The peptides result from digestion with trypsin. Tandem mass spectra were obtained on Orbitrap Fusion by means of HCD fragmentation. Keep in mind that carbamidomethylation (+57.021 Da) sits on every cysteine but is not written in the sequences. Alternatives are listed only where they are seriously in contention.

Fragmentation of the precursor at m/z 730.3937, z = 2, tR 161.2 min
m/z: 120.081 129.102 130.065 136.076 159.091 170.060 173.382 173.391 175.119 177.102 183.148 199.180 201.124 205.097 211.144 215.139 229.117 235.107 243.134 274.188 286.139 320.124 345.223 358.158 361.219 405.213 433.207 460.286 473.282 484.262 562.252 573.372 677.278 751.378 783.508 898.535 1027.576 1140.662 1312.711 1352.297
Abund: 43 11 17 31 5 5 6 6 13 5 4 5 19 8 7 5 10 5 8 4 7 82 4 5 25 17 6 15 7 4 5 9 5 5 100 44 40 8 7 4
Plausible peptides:
* FGDLEDPLLVSVR 0.99
Molecular formula: C66H106N16O21 | Calculated monoisotopic mass: 1458.7718 Da | Bond coverage: 11 of 12 | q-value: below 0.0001 | Stretches of unproven order: P7-L8
Peak labels:
120.081	immonium F
175.119	y1
177.102	a2
183.148	int PL-CO
201.124	int DL-CO
205.097	b2
211.144	int PL
215.139	int LE-CO
229.117	int DL
243.134	int LE
274.188	y2
286.139	int GDL
320.124	b3
358.158	int DLE
361.219	y3
405.213	a4
433.207	b4
460.286	y4
562.252	b5
573.372	y5
677.278	b6
783.508	y7
898.535	y8
1027.576	y9
1140.662	y10
1312.711	y12